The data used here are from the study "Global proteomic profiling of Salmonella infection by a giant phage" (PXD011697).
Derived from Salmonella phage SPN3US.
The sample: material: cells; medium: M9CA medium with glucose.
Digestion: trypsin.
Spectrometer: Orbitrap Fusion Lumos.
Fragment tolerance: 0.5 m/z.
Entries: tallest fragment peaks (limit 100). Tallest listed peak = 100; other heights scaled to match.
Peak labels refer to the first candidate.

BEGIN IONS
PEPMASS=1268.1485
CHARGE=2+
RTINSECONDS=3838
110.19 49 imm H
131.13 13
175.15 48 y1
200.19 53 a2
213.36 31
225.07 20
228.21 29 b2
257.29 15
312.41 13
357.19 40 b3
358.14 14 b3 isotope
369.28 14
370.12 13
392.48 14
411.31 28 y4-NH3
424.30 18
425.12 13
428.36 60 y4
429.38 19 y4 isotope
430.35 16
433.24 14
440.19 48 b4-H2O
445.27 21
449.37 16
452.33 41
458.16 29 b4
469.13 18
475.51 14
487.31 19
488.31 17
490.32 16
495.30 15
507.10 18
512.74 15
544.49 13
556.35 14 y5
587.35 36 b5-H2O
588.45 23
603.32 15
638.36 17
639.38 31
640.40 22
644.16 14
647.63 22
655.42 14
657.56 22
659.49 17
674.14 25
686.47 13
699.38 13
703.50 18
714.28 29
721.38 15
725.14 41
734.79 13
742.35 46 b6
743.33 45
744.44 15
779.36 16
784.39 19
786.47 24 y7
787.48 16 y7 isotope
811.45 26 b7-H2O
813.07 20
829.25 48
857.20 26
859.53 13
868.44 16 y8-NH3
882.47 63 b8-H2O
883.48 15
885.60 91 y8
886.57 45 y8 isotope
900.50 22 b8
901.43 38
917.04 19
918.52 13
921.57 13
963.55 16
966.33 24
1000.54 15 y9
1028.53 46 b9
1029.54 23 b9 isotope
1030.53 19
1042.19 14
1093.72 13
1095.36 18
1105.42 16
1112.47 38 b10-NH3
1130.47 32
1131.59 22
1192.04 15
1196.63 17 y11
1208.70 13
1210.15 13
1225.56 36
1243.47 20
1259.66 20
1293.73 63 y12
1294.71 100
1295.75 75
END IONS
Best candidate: NIETFHSAQTLPPVDVETQPGVR, secure
Neutral mass: 2534.282 Da
Residues the ladder does not order: N1-I2, F5-H6, S7-A8, T10-L11, P13-V14, E17-T18, P20-V22